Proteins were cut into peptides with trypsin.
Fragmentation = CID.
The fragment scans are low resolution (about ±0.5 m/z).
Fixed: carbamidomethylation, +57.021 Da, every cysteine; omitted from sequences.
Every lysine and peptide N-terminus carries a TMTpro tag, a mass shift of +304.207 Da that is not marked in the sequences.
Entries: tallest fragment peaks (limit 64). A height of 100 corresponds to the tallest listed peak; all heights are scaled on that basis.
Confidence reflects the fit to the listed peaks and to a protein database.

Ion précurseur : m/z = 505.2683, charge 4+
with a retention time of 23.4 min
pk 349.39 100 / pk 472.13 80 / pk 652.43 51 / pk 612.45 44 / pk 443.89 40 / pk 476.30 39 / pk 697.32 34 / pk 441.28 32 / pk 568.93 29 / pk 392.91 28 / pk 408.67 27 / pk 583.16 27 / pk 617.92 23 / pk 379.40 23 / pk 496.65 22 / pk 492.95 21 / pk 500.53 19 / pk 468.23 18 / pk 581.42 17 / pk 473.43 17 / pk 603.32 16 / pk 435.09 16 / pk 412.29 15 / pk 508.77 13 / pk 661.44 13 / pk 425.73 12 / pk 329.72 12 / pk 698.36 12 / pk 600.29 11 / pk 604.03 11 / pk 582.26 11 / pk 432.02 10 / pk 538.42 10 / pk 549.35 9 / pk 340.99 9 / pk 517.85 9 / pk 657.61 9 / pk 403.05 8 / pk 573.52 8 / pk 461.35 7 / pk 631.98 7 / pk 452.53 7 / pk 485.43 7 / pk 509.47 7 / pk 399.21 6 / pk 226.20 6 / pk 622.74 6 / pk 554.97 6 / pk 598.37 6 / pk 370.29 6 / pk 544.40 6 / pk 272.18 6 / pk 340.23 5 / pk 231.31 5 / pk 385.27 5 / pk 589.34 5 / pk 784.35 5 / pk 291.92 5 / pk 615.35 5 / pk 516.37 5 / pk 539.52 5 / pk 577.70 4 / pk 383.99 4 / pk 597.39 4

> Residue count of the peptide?
14 residues long.

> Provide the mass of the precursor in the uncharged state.
2017.044 Da, i.e. (m/z − 1.00728) × 4.

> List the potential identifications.
RQS[Phospho]VELHSPQSLPR (prob. 99%)

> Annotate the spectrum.
272.18 -> y(2), 329.72 -> b(3)-H3PO4^2, 349.39 -> y(6)^2, 385.27 -> y(3), 392.91 -> y(7)^2, 441.28 -> b(8)^3 or b(9)-H3PO4^3, 443.89 -> b(5)-H3PO4^2, 472.13 -> y(4), 492.95 -> b(5)^2, 500.53 -> b(6)-H3PO4^2, 517.85 -> y(9)^2, 549.35 -> b(6)^2, 568.93 -> b(7)-H3PO4^2, 589.34 -> b(2), 600.29 -> y(5), 612.45 -> b(8)-H3PO4^2, 617.92 -> b(7)^2, 631.98 -> y(11)^2, 652.43 -> b(8)-H2O^2, 661.44 -> b(8)^2, 697.32 -> y(6), 698.36 -> y(6)+i, 784.35 -> y(7)

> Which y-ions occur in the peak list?
y2, y3, y4, y5, y6, y7, y9 and y11.